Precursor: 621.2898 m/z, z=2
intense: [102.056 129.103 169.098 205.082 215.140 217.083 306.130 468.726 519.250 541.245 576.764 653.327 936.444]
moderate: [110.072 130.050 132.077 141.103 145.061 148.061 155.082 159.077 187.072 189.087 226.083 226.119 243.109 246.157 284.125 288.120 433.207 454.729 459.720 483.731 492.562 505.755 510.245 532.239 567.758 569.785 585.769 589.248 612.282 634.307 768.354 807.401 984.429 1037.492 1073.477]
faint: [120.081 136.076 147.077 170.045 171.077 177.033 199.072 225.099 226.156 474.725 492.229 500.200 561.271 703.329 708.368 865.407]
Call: APGPKDSPGETDA - very strong
Modifications: none; Formula: C51H80N14O22; Calculated monoisotopic mass: 1240.5572 Da; Bond coverage: 8 of 12; Protein match: Glutaminase kidney isoform, mitochondrial (Gls, D3Z7P3); Location: 107-119; Protein's organism: Mus musculus; Stretches of unproven order: P4-S7, P8-G9
Peak identities: 102.056: E immonium, 141.103: a2, 155.082: internal PG, 169.098: b2, 187.072: y2-H2O, 189.087: internal TD-CO, 199.072: internal TD-H2O, 205.082: y2, 217.083: internal TD, 226.119: b3, 226.156: internal PK, 284.125: internal PGE, 288.120: y3-H2O, 306.130: y3, 459.720: b10-H2O++, 468.726: b10++, 500.200: internal PGETD, 510.245: b11-H2O++, 519.250: b11++, 567.758: b12-H2O++, 576.764: b12++, 585.769: y12++, 589.248: y6, 612.282: prec-H2O++, 653.327: b7, 807.401: b9, 936.444: b10, 1037.492: b11, 1073.477: y11

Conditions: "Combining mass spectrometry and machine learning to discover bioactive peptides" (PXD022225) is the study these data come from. Sample origin: Mus musculus. The sample: material: brain; strain: C57BL/KS; genotype: Lepr db/+; health: lean control; time: age 15 weeks. The peptides went into the measurement without being digested by a protease. How were the ions fragmented? By HCD.